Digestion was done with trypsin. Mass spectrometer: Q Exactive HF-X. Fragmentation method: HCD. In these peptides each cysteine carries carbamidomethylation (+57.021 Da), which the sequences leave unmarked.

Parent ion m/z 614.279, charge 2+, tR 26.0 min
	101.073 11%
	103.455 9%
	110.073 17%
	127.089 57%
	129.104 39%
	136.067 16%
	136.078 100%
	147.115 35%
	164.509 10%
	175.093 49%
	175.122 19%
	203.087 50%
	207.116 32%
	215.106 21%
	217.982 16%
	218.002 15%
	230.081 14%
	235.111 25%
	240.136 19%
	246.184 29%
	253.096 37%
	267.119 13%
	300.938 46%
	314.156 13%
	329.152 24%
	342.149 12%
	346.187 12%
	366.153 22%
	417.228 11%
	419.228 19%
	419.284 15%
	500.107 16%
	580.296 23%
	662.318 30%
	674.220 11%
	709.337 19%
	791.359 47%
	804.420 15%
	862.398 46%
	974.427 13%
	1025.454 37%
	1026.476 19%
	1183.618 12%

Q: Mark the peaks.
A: [(136.078, "immonium Y"), (203.087, "b2"), (175.093, "a2"), (791.359, "y7"), (862.398, "y8"), (129.104, "y1-H2O"), (1025.454, "y9"), (147.115, "y1"), (662.318, "y6"), (366.153, "b3")]

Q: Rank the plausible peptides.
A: AMYAEGNTNEK
Chance of being right: 99%

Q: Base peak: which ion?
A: The annotation at m/z 136.078 is immonium Y, which stands for the immonium ion of tyrosine.

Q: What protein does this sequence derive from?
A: DNA topoisomerase 4 subunit A (parC, A0A1D2L5Y2, Brochothrix thermosphacta), residues 50 to 60.